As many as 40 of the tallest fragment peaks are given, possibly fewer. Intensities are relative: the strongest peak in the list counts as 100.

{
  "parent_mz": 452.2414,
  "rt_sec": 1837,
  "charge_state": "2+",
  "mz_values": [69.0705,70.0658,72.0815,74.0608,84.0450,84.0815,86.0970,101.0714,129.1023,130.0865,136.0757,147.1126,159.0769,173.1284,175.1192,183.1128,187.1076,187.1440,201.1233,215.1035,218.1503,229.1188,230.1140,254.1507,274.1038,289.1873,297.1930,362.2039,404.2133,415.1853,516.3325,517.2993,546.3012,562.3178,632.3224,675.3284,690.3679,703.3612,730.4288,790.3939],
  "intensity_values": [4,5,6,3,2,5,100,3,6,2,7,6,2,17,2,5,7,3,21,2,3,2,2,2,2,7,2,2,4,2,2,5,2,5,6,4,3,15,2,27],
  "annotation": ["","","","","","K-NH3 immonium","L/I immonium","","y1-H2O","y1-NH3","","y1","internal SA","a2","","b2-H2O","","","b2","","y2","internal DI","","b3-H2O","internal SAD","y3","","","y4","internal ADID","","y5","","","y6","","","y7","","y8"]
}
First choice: ISADIDAAK (confident)
Formula: C38H66N10O15
Calculated monoisotopic mass: 902.4709 Da
Error: -2.9 ppm
Share of listed intensity explained: 78%
Cleavages seen: 8 of 8
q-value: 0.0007
Protein: Plasmid partitioning protein RepB (repB, A0ABX6ENK9)
Neutral mass: 902.468 Da

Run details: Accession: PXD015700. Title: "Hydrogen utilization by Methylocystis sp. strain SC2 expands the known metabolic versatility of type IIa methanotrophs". The material is from Methylocystis hydrogenophila. The peptides come from proteins digested with trypsin. The measurements were made on Q Exactive.